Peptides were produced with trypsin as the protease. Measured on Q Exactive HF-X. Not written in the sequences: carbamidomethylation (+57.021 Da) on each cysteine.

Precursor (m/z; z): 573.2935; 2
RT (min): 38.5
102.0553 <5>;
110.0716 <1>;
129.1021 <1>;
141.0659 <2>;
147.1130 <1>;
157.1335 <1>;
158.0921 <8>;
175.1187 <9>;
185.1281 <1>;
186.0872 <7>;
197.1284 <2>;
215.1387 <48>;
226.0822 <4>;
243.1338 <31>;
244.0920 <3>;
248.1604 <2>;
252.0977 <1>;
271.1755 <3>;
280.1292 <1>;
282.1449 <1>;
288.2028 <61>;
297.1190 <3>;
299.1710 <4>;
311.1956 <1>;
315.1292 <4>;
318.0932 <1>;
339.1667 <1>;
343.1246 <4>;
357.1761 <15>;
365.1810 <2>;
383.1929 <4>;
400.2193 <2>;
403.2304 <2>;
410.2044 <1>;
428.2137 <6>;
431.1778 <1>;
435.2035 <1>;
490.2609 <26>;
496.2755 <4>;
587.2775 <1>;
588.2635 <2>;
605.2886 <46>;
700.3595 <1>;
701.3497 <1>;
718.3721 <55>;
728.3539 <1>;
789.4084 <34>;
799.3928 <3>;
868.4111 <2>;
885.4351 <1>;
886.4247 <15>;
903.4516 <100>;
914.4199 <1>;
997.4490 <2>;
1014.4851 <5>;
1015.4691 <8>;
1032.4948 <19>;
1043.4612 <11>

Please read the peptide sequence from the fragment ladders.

Charge 2+ and m/z 573.2935 put the neutral mass of the precursor at 1144.572 Da.

Series: y; read from: C-terminus; start: water plus a proton (19.018):
y1 175.1187: +156.1009 = R
y2 288.2028: +113.0841 = L/I
y3 403.2304: +115.0276 = D
y4 490.2609: +87.0305 = S
y5 605.2886: +115.0277 = D
y6 718.3721: +113.0835 = L/I
y7 789.4084: +71.0363 = A
y8 903.4516: +114.0432 = N
y9 1032.4948: +129.0432 = E
Subtract the last y ion from the whole peptide (MH+): 113.08 = L/I

b series, N-terminal residue first, counted from a proton (1.007):
b2 243.1338: +242.1265 = tentatively E + L/I, or K + N, order unknown
b3 357.1761: +114.0423 = N
b4 428.2137: +71.0376 = A

Peptide matched to the spectrum: LENALDSDIR, computed mass 1144.572 Da. Telling L from I takes more than these masses.

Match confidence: 0.99
Assignments:
  102.0553 immonium E
  157.1335 internal AL-CO
  158.0921 y1-NH3+
  175.1187 y1+
  185.1281 internal AL
  186.0872 internal NA
  215.1387 a2+
  226.0822 internal EN-H2O
  243.1338 b2+
  244.0920 internal EN
  271.1755 y2-NH3+
  288.2028 y2+
  297.1190 internal ENA-H2O
  299.1710 internal NAL
  315.1292 internal ENA
  318.0932 internal DSD
  339.1667 b3-H2O+
  357.1761 b3+
  400.2193 a4+
  403.2304 y3+
  410.2044 b4-H2O+
  428.2137 b4+
  431.1778 internal LDSD
  490.2609 y4+
  587.2775 y5-H2O+
  588.2635 y5-NH3+
  605.2886 y5+
  700.3595 y6-H2O+
  701.3497 y6-NH3+
  718.3721 y6+
  789.4084 y7+
  885.4351 y8-H2O+
  886.4247 y8-NH3+
  903.4516 y8+
  1014.4851 y9-H2O+
  1015.4691 y9-NH3+
  1032.4948 y9+